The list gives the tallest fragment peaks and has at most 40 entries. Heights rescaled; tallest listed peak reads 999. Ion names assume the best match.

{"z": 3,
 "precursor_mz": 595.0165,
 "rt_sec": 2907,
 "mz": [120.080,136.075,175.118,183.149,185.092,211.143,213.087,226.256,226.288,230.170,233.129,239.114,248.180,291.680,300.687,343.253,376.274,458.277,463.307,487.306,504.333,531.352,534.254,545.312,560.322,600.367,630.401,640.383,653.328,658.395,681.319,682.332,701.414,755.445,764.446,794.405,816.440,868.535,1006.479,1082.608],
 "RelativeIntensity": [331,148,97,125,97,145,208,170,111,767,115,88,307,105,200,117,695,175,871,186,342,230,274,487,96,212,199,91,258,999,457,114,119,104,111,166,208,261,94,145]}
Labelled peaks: 183.149 is LP-28 internal, 211.143 is LP internal, 230.170 is cleaved tag, 239.114 is TH internal, 291.680 is y3-18^2, 300.687 is y3^2, 343.253 is b1, 376.274 is y1, 458.277 is b2, 463.307 is y2, 545.312 is b3, 600.367 is y3, 630.401 is a4, 640.383 is b4-18, 658.395 is b4, 701.414 is y4, 755.445 is b5, 816.440 is y5, 868.535 is b6
Call: [+229.1629]-LDSLPLVDTHSK[+229.1629] (0.99)
Share of listed intensity explained: 60%
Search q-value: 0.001
Neutral mass: 1782.028 Da
Cleavage: one end was not made by the enzyme
Stretches of unproven order: none

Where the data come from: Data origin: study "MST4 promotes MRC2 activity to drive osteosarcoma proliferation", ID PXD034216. The sample under study is from Homo sapiens. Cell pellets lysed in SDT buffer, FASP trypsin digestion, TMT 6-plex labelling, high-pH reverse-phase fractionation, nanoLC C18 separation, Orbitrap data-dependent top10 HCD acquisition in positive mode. Sample conditions: strain: SaOS-2; material: osteosarcoma cells; tmt mix: MST4 overexpression and empty vector control, three replicates each. Digestion protease: trypsin. Instrument used: Orbitrap Fusion. Fragmentation used: HCD.